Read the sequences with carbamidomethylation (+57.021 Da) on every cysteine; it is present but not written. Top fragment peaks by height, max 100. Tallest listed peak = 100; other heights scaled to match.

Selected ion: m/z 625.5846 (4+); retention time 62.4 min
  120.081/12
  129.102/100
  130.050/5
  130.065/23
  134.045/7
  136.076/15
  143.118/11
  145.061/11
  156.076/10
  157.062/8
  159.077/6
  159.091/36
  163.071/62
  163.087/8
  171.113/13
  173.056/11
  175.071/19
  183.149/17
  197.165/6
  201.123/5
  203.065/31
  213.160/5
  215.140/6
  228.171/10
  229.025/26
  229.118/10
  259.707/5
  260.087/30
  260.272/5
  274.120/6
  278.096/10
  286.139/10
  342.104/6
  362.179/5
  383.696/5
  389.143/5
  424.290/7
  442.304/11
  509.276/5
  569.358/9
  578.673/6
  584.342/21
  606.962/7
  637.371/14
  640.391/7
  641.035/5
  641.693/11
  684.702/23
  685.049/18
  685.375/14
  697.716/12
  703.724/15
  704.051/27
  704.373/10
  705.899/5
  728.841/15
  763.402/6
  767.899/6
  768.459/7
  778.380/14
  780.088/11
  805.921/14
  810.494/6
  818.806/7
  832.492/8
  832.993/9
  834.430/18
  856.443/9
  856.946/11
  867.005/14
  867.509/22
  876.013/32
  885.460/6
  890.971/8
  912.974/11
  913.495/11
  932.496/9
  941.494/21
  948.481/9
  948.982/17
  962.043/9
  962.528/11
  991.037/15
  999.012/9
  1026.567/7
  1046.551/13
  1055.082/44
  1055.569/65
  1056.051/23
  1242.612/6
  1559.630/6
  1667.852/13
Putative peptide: KVLTPTQVKNRPTSISWDGLDSG
Certainty: 90%
Modified residues: none; Elemental formula: C109H179N31O36; Theoretical neutral mass: 2498.3129 Da; Intensity explained: 32%; Backbone bonds with an ion: 10 of 22; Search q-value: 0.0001; Source protein: Phosphatidylethanolamine-binding protein 1 (PEBP1, P30086); Protein's organism: Homo sapiens; Stretches of unproven order: K1-V2, L3-T4, P5-T6, V8-I15, W17-D18, S22-G23
Identified fragments: y2+ at 163.071 | y3+ at 278.096 | b2+ at 228.171 | b4+ at 442.304 | b6+ at 640.391 | b7+ at 768.459 | b15++ at 832.492 | b16++ at 876.013 | b16+++ at 584.342 | b18++ at 1026.567 | b18+++ at 684.702 | b19++ at 1055.082 | b19+++ at 703.724 | y2-H2O+ at 145.061 | y3-H2O+ at 260.087 | b4-H2O+ at 424.290 | b16-H2O++ at 867.005 | b16-NH3++ at 867.509 | b19-NH3++ at 1046.551 | PTS internal at 286.139 | SWD internal at 389.143 | imm W at 159.091 | b15++ isotope at 832.993

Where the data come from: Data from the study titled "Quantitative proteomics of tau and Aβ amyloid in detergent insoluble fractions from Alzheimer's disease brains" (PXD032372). Species of origin: Homo sapiens. Enzymatic digestion was performed using Lys-N. The instrument was Orbitrap Eclipse, and the fragmentation method was HCD.